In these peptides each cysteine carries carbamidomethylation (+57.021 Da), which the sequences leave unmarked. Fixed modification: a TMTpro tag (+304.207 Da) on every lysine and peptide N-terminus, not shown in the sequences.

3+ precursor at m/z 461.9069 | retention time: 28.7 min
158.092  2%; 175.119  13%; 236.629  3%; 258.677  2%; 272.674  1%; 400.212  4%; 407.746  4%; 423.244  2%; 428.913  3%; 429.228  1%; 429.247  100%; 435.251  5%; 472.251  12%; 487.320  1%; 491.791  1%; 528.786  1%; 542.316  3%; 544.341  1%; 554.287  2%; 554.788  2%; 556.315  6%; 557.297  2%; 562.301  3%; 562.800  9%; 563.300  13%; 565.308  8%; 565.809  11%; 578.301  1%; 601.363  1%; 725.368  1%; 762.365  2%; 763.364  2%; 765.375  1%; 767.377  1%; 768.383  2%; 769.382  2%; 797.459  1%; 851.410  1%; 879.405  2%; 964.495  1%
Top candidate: LS[+79.9663]GGGRPAER
Posterior probability: 99%
Close rivals: none found
Modified residues: phosphorylation on S2 | Chemical formula: C48[13C]7H96N17[15N]2O20P | Calculated monoisotopic mass: 1382.6992 Da | Cleavages seen: 3 of 9 | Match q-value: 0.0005 | Protein's organism: Homo sapiens | Residues whose order the peaks leave open: L1-S2, G3-R6, P7-E9
Matched peaks: {"158.092": "y1-NH3", "175.119": "y1", "236.629": "y4++", "400.212": "y8++", "407.746": "b6-H3PO4++", "429.247": "precursor-H3PO4+++", "472.251": "y4", "487.320": "b2-H3PO4", "491.791": "b8-H3PO4++", "544.341": "b3-H3PO4", "556.315": "b9-H3PO4++", "557.297": "a2", "601.363": "b4-H3PO4", "725.368": "y7-NH3"}

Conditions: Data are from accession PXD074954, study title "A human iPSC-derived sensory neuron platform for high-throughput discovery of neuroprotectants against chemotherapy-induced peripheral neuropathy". Sample: Homo sapiens. SDS lysis, reduction/alkylation, methanol/chloroform precipitation, Lys-C/trypsin digestion, Fe-NTA phosphopeptide enrichment, TMTpro 18plex labelling, high-pH reversed-phase fractionation into 24 fractions, LC-MS/MS on Orbitrap Ascend. The protein sample was treated with trypsin for digestion. Fragmentation by HCD; spectra measured on Orbitrap Ascend.